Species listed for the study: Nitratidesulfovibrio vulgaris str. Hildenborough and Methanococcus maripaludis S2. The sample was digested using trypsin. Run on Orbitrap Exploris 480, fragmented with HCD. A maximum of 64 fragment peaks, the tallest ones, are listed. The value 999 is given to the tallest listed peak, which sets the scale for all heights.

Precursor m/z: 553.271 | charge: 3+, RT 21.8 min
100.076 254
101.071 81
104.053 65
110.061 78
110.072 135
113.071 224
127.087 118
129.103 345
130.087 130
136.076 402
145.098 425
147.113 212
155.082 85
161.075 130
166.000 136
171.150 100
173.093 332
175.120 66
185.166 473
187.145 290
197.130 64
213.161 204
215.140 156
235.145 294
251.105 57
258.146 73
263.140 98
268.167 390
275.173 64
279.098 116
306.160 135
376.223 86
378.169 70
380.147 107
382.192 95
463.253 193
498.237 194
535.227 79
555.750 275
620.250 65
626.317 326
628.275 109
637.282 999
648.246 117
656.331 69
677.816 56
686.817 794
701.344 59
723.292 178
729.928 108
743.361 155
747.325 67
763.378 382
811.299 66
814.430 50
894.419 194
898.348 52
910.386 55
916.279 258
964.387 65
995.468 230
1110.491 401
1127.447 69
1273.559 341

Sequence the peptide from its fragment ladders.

Precursor m/z 553.271 at 3+ works out to 1656.791 Da neutral mass.

y series | from C-terminus | start H2O + H+ (19.018):
y1 147.113: +128.095 = K
y2 275.173: +128.060 = Q
y3 376.223: +101.050 = T
y4 463.253: +87.030 = S
y5 626.317: +163.064 = Y
y6 763.378: +137.061 = H
y7 894.419: +131.041 = M
y8 995.468: +101.049 = T
y9 1110.491: +115.023 = D
y10 1273.559: +163.068 = Y
Last y ion to whole peptide (MH+): 384.24 = unidentified residues

That gives [384.24 Da]YDTMHYSTQK; these steps do not settle the rest.

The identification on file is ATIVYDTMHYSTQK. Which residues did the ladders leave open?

ATIV accounts for the 384.24 gap (calc. 384.237).
Peptide mass: 1656.782 Da (calculated).

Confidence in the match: 99%
Assigned peaks: y1 147.113 | y2 275.173 | y3 376.223 | y4 463.253 | y5 626.317 | y6 763.378 | y6^2 382.192 | y7 894.419 | y8 995.468 | y8^2 498.237 | y9 1110.491 | y9^2 555.750 | y10 1273.559 | y10^2 637.282 | y11^2 686.817 | y12^2 743.361 | b2 173.093 | y1-H2O 129.103 | y1-NH3 130.087 | y2-NH3 258.146 | y10-H2O^2 628.275 | y11-H2O^2 677.816 | b2-H2O 155.082 | b3-H2O 268.167 | a2 145.098 | IV-CO internal 185.166 | TI-CO internal 187.145 | TI-H2O internal 197.130 | IV internal 213.161 | TI internal 215.140 | VY-CO internal 235.145 | YS internal 251.105 | VY internal 263.140 | YD internal 279.098 | VYD internal 378.169 | YDT internal 380.147 | immonium Q 101.071 | immonium M 104.053 | immonium H 110.072 | immonium Y 136.076